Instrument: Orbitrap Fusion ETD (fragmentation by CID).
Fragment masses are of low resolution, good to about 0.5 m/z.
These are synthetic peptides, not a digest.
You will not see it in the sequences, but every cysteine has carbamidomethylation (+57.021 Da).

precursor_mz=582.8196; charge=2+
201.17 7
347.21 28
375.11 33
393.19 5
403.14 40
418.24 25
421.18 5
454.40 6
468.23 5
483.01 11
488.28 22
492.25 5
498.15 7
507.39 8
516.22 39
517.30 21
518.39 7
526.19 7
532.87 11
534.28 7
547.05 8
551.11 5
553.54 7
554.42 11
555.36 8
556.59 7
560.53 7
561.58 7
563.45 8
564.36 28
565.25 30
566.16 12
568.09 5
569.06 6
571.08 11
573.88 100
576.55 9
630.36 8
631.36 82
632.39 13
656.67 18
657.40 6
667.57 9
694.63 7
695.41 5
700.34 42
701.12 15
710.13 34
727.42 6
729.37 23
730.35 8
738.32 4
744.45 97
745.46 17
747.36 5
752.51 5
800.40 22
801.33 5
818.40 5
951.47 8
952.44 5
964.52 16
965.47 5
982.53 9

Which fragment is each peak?
347.21  y3 +SLK
418.24  y4 +A
517.30  y5 +V
631.36  y6 +N
744.45  y7 +I
454.40  y8^2 +Y
964.52  y9 +G
483.01  y9^2
201.17  b2 +EA
421.18  b4 +GY
534.28  b5 +I
747.36  b7 +NV
818.40  b8 +A
727.42  y7-NH3
403.14  b4-H2O
516.22  b5-H2O
630.36  b6-H2O
729.37  b7-H2O
800.40  b8-H2O
393.19  a4
573.88  prec-H2O^2
632.39  y6 M+1
745.46  y7 M+1
965.47  y9 M+1

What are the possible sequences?
EAGYINVASLK
Confidence: 99%

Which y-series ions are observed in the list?
y3, y4, y5, y6, y7, y8 and y9.